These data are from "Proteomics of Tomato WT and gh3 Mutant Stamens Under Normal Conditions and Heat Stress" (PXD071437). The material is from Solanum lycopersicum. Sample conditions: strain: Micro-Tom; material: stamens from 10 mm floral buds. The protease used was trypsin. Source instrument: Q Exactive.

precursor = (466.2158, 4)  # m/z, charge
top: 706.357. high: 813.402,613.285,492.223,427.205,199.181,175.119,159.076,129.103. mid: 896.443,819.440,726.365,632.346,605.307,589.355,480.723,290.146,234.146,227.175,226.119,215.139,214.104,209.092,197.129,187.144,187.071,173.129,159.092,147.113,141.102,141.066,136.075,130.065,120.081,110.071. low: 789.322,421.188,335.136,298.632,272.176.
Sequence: DADKEETIM(ox)SLWHDR [99%]
Formula: C78H120N22O29S
Calculated mass: 1860.8312 Da
Precursor error: +1.5 ppm
Bond coverage: 9 of 14
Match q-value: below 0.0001
Protein's organism: Solanum lycopersicum
Residues the ladder does not order: D1-A2, D3-T7
Explained peaks:
ion	m/z
immonium H	110.071
a2	159.076
immonium W	159.092
y1	175.119
b2	187.071
y3 2+	214.104
y2	290.146
y4-NH3 2+	298.632
y3	427.205
y7 2+	480.723
y4	613.285
y5	726.365
b7	789.322
y6	813.402
y7-CH4SO	896.443